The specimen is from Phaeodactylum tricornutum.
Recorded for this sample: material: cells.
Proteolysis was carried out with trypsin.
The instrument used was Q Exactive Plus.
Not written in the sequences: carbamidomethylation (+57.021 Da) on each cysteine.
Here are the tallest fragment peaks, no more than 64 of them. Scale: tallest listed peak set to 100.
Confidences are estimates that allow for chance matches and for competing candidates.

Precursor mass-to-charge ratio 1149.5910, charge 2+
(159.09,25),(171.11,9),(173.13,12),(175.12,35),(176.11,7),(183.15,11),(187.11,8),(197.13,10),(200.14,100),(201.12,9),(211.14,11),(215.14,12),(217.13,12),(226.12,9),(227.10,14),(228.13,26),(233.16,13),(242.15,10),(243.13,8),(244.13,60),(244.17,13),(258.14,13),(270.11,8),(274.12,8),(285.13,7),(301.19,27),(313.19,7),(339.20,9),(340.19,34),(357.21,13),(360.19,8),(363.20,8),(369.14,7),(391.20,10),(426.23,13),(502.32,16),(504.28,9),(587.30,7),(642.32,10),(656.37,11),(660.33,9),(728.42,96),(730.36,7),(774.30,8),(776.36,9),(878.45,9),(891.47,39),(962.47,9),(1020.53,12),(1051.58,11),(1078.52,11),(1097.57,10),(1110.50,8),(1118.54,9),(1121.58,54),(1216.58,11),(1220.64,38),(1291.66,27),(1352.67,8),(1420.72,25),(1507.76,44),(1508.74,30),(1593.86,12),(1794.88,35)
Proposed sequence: SGVIFSSISEAVTEYPELIEK (confidence 0.99)
Monoisotopic mass: 2297.1679 Da | Matched intensity: 54% | Cleavages seen: 12 of 20 | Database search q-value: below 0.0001 | Residues the ladder does not order: S1-V3, S6-I8, P16-E17, L18-K21
Labelled peaks:
- y4, 502.32
- y6 +PE, 728.42
- y7 +Y, 891.47
- y8 +E, 1020.53
- y9 +T, 1121.58
- y10 +V, 1220.64
- y11 +A, 1291.66
- y12 +E, 1420.72
- y13 +S, 1507.76
- y16 +SSI, 1794.88
- b3 +SGV, 244.13
- b4 +I, 357.21
- b5 +F, 504.28
- b9, 878.45
- y2-18, 258.14
- y17-18^2, 962.47
- y20-17^2, 1097.57
- b3-18, 226.12
- b4-18, 339.20
- b7-18, 660.33
- internal-AV, 171.11
- internal-SI-28, 173.13
- internal-SI, 201.12
- internal-EL-28, 215.14
- internal-PE, 227.10
- internal-EL, 243.13
- internal-PEL, 340.19